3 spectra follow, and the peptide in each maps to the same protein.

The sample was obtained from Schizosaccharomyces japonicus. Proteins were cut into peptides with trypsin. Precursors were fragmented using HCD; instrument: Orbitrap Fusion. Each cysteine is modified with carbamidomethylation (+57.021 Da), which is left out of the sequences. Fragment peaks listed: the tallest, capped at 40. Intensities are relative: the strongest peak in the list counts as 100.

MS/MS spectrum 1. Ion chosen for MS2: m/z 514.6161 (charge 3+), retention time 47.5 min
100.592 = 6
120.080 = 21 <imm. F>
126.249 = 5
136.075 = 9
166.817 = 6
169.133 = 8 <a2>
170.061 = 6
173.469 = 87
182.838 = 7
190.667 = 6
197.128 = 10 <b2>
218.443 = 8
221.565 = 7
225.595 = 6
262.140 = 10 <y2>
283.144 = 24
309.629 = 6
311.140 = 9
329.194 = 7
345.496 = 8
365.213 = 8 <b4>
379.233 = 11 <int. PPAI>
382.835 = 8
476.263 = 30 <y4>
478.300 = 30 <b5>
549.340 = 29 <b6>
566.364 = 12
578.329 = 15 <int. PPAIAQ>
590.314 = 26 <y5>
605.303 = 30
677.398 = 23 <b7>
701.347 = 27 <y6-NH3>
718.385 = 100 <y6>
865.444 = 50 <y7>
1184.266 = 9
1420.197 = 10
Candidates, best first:
* VPPAIAQFQNTLDK	high

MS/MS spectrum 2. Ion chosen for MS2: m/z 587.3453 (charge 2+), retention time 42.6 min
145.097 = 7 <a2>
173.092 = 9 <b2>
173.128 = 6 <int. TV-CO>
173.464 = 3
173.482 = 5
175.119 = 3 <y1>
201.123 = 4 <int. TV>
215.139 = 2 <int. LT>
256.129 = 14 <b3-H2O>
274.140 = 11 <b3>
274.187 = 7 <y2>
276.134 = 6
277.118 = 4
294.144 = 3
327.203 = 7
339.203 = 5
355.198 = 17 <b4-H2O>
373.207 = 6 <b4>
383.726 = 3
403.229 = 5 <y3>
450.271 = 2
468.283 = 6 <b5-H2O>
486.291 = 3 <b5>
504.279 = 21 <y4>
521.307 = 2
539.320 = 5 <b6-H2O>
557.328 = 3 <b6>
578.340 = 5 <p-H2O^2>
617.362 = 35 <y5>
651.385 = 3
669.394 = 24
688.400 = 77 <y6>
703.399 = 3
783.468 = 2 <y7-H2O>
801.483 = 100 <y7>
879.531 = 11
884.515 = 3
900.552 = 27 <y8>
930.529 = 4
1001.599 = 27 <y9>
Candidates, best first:
* TATVLALTEVR	high

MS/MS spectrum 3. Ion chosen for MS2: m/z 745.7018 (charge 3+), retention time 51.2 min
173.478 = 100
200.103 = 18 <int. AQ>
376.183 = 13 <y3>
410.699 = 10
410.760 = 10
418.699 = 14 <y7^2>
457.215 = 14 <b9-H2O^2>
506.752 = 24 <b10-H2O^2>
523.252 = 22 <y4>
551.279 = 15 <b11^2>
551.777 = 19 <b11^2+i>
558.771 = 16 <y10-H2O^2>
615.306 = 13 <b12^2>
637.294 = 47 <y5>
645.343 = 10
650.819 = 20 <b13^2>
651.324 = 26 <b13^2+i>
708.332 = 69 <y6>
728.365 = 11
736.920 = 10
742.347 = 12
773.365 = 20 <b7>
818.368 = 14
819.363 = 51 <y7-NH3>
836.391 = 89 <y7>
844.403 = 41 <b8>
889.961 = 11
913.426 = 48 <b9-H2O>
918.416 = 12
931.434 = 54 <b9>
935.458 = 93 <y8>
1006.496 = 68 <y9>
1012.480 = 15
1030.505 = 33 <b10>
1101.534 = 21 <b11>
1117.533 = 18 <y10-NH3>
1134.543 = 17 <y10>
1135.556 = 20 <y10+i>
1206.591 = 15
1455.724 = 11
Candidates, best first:
* AEDKSELASVAQAVQANFNDK	high

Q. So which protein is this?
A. 60S ribosomal protein L8 (rpl8, B6JVX1).

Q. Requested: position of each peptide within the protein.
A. VPPAIAQFQNTLDK (72-85), TATVLALTEVR (195-205), AEDKSELASVAQAVQANFNDK (206-226).

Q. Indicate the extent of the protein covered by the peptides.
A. 18% (46 of 260 residues).